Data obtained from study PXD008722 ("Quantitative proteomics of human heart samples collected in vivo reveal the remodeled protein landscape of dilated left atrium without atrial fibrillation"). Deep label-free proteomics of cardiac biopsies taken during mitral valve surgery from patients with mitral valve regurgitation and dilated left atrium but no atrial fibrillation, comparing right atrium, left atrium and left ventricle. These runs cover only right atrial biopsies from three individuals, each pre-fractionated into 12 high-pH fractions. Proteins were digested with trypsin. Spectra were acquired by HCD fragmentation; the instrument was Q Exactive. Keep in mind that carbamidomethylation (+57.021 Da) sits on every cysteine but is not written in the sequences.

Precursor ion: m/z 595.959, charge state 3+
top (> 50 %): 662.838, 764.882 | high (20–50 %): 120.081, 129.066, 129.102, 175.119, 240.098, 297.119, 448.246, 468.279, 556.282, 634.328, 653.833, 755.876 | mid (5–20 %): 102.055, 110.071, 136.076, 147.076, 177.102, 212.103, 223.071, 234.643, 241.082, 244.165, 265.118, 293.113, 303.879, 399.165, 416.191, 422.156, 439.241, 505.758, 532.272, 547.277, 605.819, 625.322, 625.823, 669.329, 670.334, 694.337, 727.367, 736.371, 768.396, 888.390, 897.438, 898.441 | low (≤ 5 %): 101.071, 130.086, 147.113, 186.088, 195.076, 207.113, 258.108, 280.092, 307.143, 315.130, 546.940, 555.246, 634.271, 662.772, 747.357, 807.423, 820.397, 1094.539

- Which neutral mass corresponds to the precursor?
  From (m/z − 1.00728) × 3 we get 1784.855 Da.

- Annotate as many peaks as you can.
  101.071,imm(Q)
102.055,a1
110.071,imm(H)
120.081,imm(F)
129.066,internal GA
175.119,y1
186.088,internal QG
234.643,y3^2
240.098,b2-H2O
241.082,b2-NH3
258.108,b2
297.119,b3-H2O
315.130,b3
439.241,y8-H2O^2
448.246,y8^2
468.279,y3
505.758,y9^2
547.277,y10-H2O^2
556.282,y10^2
605.819,y11^2
625.322,y12-H2O^2
625.823,y12-H2O^2+i
634.328,y12^2
653.833,y13-H2O^2
662.838,y13^2
694.337,y6-NH3
727.367,y14-H2O^2
736.371,y14^2
755.876,y15-H2O^2
764.882,y15^2
807.423,y7-NH3
820.397,y16-NH3^2
1094.539,y10-NH3

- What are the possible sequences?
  {"EQGFGGVTDAIGADHRR": "secure, 99%"}

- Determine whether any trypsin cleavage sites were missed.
  The count is 1, after R16.

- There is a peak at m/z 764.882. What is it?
  m/z 764.882, ion y15^2, the last 15 residues (GFGGVTDAIGADHRR), charge 2+.

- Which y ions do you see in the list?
  y1, y3, y8, y9, y10, y11, y12, y13, y14 and y15.